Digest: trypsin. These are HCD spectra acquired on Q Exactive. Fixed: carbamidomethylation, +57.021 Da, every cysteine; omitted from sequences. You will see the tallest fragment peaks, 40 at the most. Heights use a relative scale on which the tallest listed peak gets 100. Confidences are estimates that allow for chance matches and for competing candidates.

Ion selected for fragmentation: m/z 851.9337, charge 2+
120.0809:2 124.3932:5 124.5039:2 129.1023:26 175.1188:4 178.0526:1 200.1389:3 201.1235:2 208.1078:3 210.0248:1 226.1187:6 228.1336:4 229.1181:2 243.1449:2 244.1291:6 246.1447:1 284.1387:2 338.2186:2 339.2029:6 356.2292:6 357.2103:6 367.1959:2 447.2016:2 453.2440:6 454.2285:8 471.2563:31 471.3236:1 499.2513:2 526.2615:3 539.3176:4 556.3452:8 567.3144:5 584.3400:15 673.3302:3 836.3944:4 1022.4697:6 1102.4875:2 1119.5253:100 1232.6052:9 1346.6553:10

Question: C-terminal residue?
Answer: R (arginine).

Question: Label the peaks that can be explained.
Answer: 175.1188 y1, 526.2615 y4, 673.3302 y5, 836.3944 y6, 1022.4697 y7, 1119.5253 y8, 1232.6052 y9, 1346.6553 y10, 229.1181 b2, 357.2103 b3, 471.2563 b4, 584.3400 b5, 339.2029 b3-H2O, 453.2440 b4-H2O, 454.2285 b4-NH3, 567.3144 b5-NH3, 201.1235 a2, 556.3452 a5, 200.1389 int. NI-CO, 228.1336 int. NI, 243.1449 int. KN, 244.1291 int. DK, 284.1387 int. PW, 356.2292 int. KNI, 447.2016 int. PWY, 120.0809 imm. F

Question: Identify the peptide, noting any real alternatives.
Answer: LDKNIPWYFSTYR
Confidence in the match: 99%

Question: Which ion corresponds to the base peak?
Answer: The ion observed at m/z 1119.5253 is y8. It represents the last 8 residues (PWYFSTYR), charge 1+.

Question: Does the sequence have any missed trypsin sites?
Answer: 1 skipped, after K3.

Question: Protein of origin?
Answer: Uncharacterized protein (LtaPh_3032700, A0A640KMK1, Leishmania tarentolae), residues 36 to 48.

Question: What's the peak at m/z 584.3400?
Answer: The annotation at m/z 584.3400 is b5, which stands for the first 5 residues (LDKNI), charge 1+.